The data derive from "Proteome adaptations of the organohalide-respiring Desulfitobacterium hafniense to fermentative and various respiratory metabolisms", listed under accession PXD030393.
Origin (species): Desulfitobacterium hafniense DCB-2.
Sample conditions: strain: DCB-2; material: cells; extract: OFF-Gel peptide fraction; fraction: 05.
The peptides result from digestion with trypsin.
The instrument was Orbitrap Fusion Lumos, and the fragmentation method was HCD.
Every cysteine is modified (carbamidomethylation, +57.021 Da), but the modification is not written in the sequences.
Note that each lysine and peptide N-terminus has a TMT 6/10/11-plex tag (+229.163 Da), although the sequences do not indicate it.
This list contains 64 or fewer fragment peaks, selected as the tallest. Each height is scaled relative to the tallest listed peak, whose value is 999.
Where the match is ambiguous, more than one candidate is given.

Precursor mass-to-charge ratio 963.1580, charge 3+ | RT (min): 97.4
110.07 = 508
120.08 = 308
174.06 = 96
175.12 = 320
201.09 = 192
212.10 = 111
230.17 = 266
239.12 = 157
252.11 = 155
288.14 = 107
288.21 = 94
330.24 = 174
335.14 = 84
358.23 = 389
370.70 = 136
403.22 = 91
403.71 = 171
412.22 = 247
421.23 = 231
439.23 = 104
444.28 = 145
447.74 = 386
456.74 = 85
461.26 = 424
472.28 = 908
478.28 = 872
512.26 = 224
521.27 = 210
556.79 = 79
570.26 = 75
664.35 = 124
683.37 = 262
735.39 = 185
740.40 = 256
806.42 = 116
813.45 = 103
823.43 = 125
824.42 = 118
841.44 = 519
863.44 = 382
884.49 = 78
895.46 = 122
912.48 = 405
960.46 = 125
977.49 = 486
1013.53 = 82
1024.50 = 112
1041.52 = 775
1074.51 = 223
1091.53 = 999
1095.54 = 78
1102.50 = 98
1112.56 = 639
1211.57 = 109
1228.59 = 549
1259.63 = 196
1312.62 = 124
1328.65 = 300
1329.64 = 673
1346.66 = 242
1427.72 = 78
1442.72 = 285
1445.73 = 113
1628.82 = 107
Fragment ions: 175.12 y1 | 288.21 y2 | 478.28 y3 | 664.35 y5 | 735.39 y6 | 806.42 y7 | 863.44 y8 | 977.49 y9 | 1091.53 y10 | 1228.59 y11 | 1329.64 y12 | 1442.72 y13 | 1628.82 y15 | 358.23 b1 | 472.28 b2 | 683.37 b4 | 740.40 b5 | 841.44 b6 | 912.48 b7 | 1041.52 b8 | 1112.56 b9 | 1259.63 b10 | 1346.66 b11 | 1445.73 b12 | 461.26 y3-NH3 | 960.46 y9-NH3 | 1074.51 y10-NH3 | 1211.57 y11-NH3 | 1312.62 y12-NH3 | 823.43 b6-H2O | 824.42 b6-NH3 | 895.46 b7-NH3 | 1024.50 b8-NH3 | 1095.54 b9-NH3 | 1328.65 b11-H2O | 1427.72 b12-H2O | 330.24 a1 | 444.28 a2 | 813.45 a6 | 884.49 a7 | 1013.53 a8 | 201.09 internal AE | 212.10 internal NP | 239.12 internal TH | 252.11 internal HN | 570.26 internal PNGTAE | 110.07 imm H | 120.08 imm F | 230.17 intact tag
Ranking: {"QNPNGTAEAFSVLTHNNGAAADW[Trp->Kynurenin]LR": "90%"}
Calculated mass: 2886.4212 Da; Cleavages seen: 22 of 24; From protein: Urocanate reductase (Dhaf_3960, B8FSI5); Species: Desulfitobacterium hafniense; Residues whose order the peaks leave open: P3-N4, A21-D22